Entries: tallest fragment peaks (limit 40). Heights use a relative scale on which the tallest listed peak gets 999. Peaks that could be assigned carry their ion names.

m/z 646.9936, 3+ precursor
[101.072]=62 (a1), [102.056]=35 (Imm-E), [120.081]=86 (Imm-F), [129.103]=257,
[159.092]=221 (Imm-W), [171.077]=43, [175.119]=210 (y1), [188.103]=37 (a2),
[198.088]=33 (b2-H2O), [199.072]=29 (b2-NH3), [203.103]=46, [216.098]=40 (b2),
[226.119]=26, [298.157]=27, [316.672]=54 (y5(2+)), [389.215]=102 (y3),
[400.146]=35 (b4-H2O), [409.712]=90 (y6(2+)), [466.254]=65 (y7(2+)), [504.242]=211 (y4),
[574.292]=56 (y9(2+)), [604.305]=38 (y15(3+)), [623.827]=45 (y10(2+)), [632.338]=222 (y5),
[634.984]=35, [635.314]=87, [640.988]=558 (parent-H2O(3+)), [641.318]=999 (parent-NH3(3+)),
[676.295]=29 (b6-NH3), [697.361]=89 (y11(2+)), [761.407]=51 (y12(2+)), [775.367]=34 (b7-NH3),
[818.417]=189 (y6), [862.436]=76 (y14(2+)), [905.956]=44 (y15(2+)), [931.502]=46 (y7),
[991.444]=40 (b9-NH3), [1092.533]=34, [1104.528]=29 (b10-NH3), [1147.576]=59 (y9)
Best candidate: QSSDKFVSELWKDVDR
Est. probability: 99%
Elemental formula: C85H131N23O29
Monoisotopic mass: 1937.9483 Da
Precursor mass error: +5.5 ppm
Explained intensity: 88%
Source protein: Myosin-9 (MYH9, P35579)
Position in protein: 602-617
Precursor neutral mass: 1937.959 Da
Residues whose order the peaks leave open: S3-D4, S8-E9, V14-D15

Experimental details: Organism: Homo sapiens. Experimental condition: strain: HUVEC; material: endothelial cell lysate immunoprecipitate; treatment: VEGF; time: 60 min; method: nanoLC-MS/MS Q Exactive, label-free DDA. Fragmentation: HCD.